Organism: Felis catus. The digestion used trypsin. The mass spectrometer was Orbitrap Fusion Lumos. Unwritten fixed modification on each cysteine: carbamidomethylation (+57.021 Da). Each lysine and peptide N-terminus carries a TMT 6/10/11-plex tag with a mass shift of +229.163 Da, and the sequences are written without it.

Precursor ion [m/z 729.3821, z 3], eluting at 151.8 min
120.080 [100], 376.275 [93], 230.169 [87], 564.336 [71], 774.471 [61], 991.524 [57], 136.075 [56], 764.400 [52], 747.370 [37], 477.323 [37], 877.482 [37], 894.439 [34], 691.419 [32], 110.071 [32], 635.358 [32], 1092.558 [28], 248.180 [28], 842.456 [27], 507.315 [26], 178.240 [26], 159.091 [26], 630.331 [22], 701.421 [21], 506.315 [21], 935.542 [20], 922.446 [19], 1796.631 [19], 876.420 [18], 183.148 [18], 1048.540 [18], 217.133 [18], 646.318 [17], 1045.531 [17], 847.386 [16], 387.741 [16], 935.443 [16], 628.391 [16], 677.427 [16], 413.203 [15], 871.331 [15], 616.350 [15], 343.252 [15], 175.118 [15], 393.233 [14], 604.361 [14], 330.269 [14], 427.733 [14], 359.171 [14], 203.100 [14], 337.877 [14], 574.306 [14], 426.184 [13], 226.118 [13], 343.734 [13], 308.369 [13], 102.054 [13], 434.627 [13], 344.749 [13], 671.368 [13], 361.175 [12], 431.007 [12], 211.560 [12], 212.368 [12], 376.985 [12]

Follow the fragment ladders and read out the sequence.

Precursor m/z 729.3821 at 3+ works out to 2185.124 Da neutral mass.

The y series is read from the C-terminus and starts from water plus a proton (19.018):
y1 376.275: +357.257 = K(+229.16)
y2 507.315: +131.040 = M
y3 564.336: +57.021 = G
y4 677.427: +113.091 = L/I
y5 774.471: +97.044 = P
y7 1048.540: +274.069 = a gap (could be C(+57.02) + N, in either order)
Last y ion to MH+: 1137.59 = an unresolved gap

b series read N-terminus first; origin at a proton (1.007):
b1 393.233: +392.226 = Y with the terminal +229.16
b2 506.315: +113.082 = L/I
b3 635.358: +129.043 = E
b4 764.400: +129.042 = E
b5 877.482: +113.082 = L/I
b6 991.524: +114.042 = N

Across the two ladders, b 991.524 to the complement of y 1048.540: 147.08 = F

Partial sequence: YLEELNF{274.069}PLGMK. I and L are not distinguished.

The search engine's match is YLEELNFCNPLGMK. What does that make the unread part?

C[Carbamidomethyl]N accounts for the 274.069 gap (calc. 274.074).
Peptide mass: 2185.132 Da (calculated).

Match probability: 99%
Assignments: 376.28 = y1, 507.32 = y2, 564.34 = y3, 677.43 = y4, 774.47 = y5, 387.74 = y5²⁺, 1048.54 = y7, 393.23 = b1, 506.32 = b2, 635.36 = b3, 764.40 = b4, 877.48 = b5, 991.52 = b6, 102.05 = Imm-E, 120.08 = Imm-F, 136.08 = Imm-Y, 230.17 = intact tag